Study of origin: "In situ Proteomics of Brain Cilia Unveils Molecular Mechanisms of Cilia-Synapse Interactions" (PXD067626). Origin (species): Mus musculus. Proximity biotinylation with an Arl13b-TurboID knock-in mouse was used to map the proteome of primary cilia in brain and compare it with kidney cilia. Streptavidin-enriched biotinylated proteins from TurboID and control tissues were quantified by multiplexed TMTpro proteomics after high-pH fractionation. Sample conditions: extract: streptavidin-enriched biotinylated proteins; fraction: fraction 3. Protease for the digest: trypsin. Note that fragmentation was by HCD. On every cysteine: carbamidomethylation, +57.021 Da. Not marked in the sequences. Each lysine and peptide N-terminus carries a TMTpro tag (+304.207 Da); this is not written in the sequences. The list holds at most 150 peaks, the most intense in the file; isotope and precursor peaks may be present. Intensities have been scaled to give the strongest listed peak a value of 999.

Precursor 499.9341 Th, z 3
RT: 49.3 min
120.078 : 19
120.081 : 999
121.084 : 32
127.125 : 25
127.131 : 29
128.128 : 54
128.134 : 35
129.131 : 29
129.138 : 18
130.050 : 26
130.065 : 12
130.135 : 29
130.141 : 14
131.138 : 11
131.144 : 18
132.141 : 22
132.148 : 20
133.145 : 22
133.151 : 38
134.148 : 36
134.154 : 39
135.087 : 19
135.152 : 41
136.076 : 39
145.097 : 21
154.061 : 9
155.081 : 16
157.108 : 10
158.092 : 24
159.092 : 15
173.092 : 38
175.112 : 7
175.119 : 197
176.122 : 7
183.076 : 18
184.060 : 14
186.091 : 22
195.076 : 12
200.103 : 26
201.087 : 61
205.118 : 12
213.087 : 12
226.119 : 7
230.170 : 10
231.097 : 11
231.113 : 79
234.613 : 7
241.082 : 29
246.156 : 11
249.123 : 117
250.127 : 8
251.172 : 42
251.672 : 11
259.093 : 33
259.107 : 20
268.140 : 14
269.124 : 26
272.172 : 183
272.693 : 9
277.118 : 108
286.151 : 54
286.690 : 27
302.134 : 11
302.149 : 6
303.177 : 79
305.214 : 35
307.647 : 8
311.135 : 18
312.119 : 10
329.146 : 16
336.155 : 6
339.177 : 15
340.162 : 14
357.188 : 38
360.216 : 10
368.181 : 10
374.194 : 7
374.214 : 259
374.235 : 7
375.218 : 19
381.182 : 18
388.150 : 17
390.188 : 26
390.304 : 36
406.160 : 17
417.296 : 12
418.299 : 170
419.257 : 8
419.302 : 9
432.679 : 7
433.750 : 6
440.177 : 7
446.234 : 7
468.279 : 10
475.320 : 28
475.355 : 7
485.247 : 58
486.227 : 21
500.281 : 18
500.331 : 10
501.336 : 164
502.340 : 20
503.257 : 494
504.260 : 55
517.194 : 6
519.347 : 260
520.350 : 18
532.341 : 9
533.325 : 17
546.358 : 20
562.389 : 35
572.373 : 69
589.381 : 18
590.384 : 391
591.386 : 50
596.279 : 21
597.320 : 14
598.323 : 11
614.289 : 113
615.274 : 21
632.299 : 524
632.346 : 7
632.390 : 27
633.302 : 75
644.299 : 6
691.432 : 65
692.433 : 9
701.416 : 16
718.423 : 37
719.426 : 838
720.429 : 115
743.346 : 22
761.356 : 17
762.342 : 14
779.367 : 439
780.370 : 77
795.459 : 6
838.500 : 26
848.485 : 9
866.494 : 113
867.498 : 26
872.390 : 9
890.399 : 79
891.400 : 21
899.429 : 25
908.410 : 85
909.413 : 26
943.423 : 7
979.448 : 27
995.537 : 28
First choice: LTAEFEEAQR
Estimated probability: 99%
Next best: none close
Modified residues: only the fixed ones | Elemental formula: C59[13C]7H105N15[15N]2O22 | Share of listed intensity explained: 85% | Cleavages seen: 9 of 9 | From protein: Ribosome-binding protein 1 (Rrbp1, Q99PL5) | Residues: 1506-1515 | Protein's organism: Mus musculus | Order not shown by the fragments: none
Fragment matches: 120.081 is imm F | 719.426 is b(4) | 632.299 is y(5) | 503.257 is y(4) | 779.367 is y(6) | 590.384 is b(3) | 519.347 is b(2) | 374.214 is y(3) | 175.119 is y(1) | 418.299 is b(1) | 249.123 is int(EF-28) | 720.429 is b(4) iso1 | 614.289 is y(5)-18 | 866.494 is b(5) | 277.118 is int(EF) | 908.410 is y(7) | 890.399 is y(7)-18 | 303.177 is y(2) | 780.370 is y(6) iso1 | 633.302 is y(5) iso1 | 572.373 is b(3)-18 | 691.432 is a(4) | 201.087 is int(AE) | 485.247 is y(4)-18 | 504.260 is y(4) iso1 | 128.128 is reporter | 286.151 is y(2)-17 | 591.386 is b(3) iso1 | 135.152 is reporter | 134.154 is reporter | 133.151 is reporter | 173.092 is int(TA) | 357.188 is y(3)-17 | 134.148 is reporter | 390.304 is a(1) | 305.214 is whole tag | 128.134 is reporter | 562.389 is a(3) | 259.093 is int(EE) | 121.084 is imm F iso1 | 129.131 is reporter | 127.131 is reporter | 130.135 is reporter | 241.082 is int(EE-18) | 995.537 is b(6) | 979.448 is y(8) | 200.103 is int(AQ) | 390.188 is y(6)^2 | 909.413 is y(7) iso1 | 838.500 is a(5) | 867.498 is b(5) iso1 | 127.125 is reporter | 158.092 is y(1)-17 | 132.141 is reporter | 133.145 is reporter | 891.400 is y(7)-18 iso1 | 615.274 is y(5)-17 | 145.097 is int(TA-28) | 486.227 is y(4)-17 | 259.107 is int(EF-18) | 132.148 is reporter | 375.218 is y(3) iso1 | 129.138 is reporter | 520.350 is b(2) iso1 | 183.076 is int(AE-18) | 311.135 is int(EAQ-18) | 131.144 is reporter | 381.182 is y(6)-18^2 | 406.160 is int(EFE) | 761.356 is y(6)-18 | 388.150 is int(EFE-18) | 155.081 is int(TA-18) | 329.146 is int(EAQ) | 701.416 is b(4)-18 | 762.342 is y(6)-17 | 130.141 is reporter | 131.138 is reporter | 231.097 is int(EE-28) | 302.134 is int(TAE) | 157.108 is y(1)-18 | 419.302 is b(1) iso1 | 692.433 is a(4) iso1 | 848.485 is b(5)-18 | 307.647 is y(5)-18^2 | 250.127 is int(EF-28) iso1 | 176.122 is y(1) iso1